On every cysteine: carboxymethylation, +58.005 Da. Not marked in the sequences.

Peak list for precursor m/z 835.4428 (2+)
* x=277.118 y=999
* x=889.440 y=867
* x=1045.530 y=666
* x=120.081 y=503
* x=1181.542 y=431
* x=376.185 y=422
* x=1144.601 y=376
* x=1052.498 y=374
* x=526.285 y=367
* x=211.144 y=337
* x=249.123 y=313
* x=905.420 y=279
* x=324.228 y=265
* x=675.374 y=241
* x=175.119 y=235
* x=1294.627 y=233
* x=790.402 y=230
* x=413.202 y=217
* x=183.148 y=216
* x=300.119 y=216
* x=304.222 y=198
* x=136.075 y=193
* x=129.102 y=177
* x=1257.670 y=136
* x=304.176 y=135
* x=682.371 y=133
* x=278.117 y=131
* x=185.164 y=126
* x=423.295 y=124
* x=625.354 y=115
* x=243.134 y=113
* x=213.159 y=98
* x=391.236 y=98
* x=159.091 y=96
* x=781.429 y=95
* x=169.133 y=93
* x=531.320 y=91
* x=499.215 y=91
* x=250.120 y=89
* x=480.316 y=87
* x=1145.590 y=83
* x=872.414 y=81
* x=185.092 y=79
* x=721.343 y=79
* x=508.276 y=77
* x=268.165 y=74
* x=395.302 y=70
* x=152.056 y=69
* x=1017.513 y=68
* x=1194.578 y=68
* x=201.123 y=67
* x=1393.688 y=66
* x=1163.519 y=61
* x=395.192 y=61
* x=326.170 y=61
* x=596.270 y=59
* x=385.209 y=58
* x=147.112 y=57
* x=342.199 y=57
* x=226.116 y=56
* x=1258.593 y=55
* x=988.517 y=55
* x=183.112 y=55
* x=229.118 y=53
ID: SDPLLVGVPASENPFK
Assignment confidence: 99%
PTMs: none
Monoisotopic mass: 1668.8723 Da
Mass error: -0.7 ppm
Share of listed intensity explained: 43%
Measured neutral mass: 1668.871 Da
Identified fragments:
y1 +K: 147.112
y3 +PF: 391.236
y6 +SEN: 721.343
y8 +PA: 889.440
y9 +V: 988.517
y10 +G: 1045.530
y11 +V: 1144.601
y12 +L: 1257.670
b3 +SDP: 300.119
b4 +L: 413.202
b5 +L: 526.285
b6 +V: 625.354
b7 +G: 682.371
y1-H2O: 129.102
y8-NH3: 872.414
b4-H2O: 395.192
b5-H2O: 508.276
a4: 385.209
internal VPA: 268.165
internal PLL: 324.228
internal DPL: 326.170
internal PLLV: 423.295
internal PLLVG: 480.316
internal PASEN: 499.215
internal PASENP: 596.270
F immonium: 120.081
Probably mixed in: FEVIEFDDGSGSVLR (2+, m/z 835.41): y1 175.119, b2 277.118, b3 376.185, y5 531.320, y7 675.374, y8 790.402, y10 1052.498, y11 1181.542, y12 1294.627, y13 1393.688

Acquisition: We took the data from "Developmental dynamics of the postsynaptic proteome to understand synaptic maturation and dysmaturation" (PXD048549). The study's record names Callithrix jacchus and Mus musculus. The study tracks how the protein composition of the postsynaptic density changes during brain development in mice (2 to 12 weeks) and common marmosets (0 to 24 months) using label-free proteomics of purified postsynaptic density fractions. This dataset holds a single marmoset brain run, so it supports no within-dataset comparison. The sample: health: normal; time: adult; extract: postsynaptic density fraction. The sample was digested using trypsin. For these measurements the instrument was Q Exactive HF-X and fragmentation was done by HCD.